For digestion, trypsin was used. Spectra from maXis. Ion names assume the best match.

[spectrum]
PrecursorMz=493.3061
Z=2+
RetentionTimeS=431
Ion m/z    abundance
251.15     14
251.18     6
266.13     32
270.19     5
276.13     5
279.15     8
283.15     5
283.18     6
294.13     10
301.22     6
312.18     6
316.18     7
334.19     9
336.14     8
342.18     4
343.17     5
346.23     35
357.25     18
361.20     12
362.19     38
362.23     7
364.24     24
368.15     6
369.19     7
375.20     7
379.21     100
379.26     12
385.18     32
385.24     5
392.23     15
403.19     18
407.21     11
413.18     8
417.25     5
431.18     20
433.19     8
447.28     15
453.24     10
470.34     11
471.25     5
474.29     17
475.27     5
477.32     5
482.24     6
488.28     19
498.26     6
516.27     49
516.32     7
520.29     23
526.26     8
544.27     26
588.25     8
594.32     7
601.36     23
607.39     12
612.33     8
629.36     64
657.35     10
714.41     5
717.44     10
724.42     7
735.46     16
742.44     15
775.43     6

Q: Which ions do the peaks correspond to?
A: b2 (251.15) | int HQ (266.13) | y3 (357.25) | b3-H2O (361.20) | b3-NH3 (362.19) | int HLL (364.24) | b3 (379.21) | int HQH (403.19) | y4 (470.34) | a4 (488.28) | b4-H2O (498.26) | b4 (516.27) | a5 (601.36) | y5 (607.39) | b5-NH3 (612.33) | b5 (629.36) | b6-H2O (724.42) | y6 (735.46) | b6 (742.44)

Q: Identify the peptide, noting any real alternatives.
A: IHQHLLPK
Match confidence: 98%

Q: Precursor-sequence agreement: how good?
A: With a calculated m/z of 493.3007, the error comes to +10.9 ppm.

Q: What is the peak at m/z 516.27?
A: For m/z 516.27, the assignment is b4: the first 4 residues (IHQH), charge 1+.